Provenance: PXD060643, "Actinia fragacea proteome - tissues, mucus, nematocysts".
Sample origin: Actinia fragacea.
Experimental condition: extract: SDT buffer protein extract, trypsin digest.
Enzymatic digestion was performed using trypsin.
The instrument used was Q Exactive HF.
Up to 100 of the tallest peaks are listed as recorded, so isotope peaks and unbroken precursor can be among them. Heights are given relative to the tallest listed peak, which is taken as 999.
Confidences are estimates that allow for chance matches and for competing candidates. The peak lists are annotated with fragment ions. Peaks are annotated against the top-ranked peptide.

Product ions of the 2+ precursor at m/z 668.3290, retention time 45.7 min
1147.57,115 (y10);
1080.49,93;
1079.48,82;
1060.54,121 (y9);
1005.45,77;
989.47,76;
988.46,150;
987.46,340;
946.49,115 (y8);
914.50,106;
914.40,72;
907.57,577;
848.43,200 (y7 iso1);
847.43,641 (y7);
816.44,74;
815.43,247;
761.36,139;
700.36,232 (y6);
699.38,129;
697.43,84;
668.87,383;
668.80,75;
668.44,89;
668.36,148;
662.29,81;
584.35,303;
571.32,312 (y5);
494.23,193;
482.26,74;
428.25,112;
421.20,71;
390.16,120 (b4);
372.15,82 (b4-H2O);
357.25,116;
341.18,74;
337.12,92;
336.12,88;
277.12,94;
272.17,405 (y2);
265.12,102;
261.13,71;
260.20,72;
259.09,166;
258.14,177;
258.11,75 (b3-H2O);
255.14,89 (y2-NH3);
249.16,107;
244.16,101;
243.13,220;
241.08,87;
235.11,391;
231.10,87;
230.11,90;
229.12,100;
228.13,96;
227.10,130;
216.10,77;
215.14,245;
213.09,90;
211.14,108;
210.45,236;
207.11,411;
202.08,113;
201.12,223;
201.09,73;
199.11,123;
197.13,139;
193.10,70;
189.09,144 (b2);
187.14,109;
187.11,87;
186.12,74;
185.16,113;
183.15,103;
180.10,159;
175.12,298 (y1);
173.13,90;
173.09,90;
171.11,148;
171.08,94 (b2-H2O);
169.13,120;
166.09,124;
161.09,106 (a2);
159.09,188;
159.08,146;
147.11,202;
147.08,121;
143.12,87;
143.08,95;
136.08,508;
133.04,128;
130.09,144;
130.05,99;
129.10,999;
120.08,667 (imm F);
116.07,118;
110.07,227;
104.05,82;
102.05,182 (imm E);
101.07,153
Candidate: STSNVFEGLEPR
Estimated confidence: confident, 99%
Mods: none | Molecular formula: C57H90N16O21 | Monoisotopic mass: 1334.6466 Da | Error: -2.4 ppm | Matched intensity: 24% | Bonds covered: 8 of 11 | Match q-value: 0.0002 | Source protein: Fibronectin type 3 and ankyrin repeat domains protein 1-like (LOC116294808, A0A6P8HPM8) | Neutral mass: 1334.643 Da | Peptide ends: one end was not made by the enzyme | Residues whose order the peaks leave open: S1-T2, G8-E10